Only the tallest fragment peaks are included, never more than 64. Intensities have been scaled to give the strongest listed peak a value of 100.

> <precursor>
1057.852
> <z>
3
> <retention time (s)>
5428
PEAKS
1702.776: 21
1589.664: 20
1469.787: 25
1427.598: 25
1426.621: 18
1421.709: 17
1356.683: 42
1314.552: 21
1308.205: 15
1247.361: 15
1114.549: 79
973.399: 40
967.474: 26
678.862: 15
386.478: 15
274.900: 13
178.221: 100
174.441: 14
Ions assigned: y10++ (678.862), y8 (967.474), b9 (973.399), y9 (1114.549), y10 (1356.683), b14 (1426.621), y11 (1469.787), b15 (1589.664), b16 (1702.776)
Rank 1: DVQAGSHDYPGEGIYLLK[GG]FDNSYSLLR 0.90
PTMs: a diglycine remnant of ubiquitin on K18; Elemental formula: C142H211N37O46; Calculated monoisotopic mass: 3170.5309 Da; Share of listed intensity explained: 55%; Species: Homo sapiens; Residues the ladder does not order: D1-Y9, P10-I14, D20-R27

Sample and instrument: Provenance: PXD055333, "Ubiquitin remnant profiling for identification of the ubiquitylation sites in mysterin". The sample derives from Homo sapiens. Sample details: strain: HEK293T; material: cells; genotype: mysterin ATPase mutant (K2426A/K2775A) overexpression; extract: K-ε-GG ubiquitin remnant peptide enrichment. The digestion used trypsin. Measured on Orbitrap Fusion Lumos (HCD).